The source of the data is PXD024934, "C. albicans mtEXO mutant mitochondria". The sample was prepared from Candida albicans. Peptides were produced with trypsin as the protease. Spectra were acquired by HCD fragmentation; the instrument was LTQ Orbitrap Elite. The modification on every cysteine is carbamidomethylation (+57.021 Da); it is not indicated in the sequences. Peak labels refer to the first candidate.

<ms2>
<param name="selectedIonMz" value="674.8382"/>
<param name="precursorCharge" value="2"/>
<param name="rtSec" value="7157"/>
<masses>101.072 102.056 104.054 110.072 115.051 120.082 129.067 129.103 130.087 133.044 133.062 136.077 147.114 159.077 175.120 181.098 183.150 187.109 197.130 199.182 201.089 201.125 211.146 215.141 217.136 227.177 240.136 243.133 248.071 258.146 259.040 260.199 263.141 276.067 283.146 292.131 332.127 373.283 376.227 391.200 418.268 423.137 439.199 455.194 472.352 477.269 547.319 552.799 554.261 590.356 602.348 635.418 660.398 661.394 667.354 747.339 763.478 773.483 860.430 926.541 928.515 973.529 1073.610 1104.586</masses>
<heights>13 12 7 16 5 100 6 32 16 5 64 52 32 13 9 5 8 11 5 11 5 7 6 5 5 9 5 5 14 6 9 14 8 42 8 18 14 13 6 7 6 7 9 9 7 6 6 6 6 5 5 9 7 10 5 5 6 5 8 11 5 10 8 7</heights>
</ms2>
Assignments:
y1 147.114
y2 260.199
y3 373.283
y4 472.352
y5 635.418
y6 763.478
y7 926.541
y8 1073.610
b2 276.067
b3 423.137
y1-H2O 129.103
y1-NH3 130.087
a2 248.071
internal LL-CO 199.182
internal LL 227.177
internal YV 263.141
internal YQ 292.131
internal YVL 376.227
internal QYV 391.200
internal FYQ 439.199
internal YQY 455.194
internal YQYV 554.261
immonium Q 101.072
immonium F 120.082
immonium C(cam) 133.044
immonium Y 136.077
Call: DCFYQYVLLK (prob. 99%)
Modified residues: only the fixed ones
Elemental formula: C64H93N13O17S
Mass error: +6.3 ppm
Protein match: Hgt19p (HGT19, Q5A7L9)
Location: 341-350
Organism: Candida albicans
Residues whose order the peaks leave open: D1-C2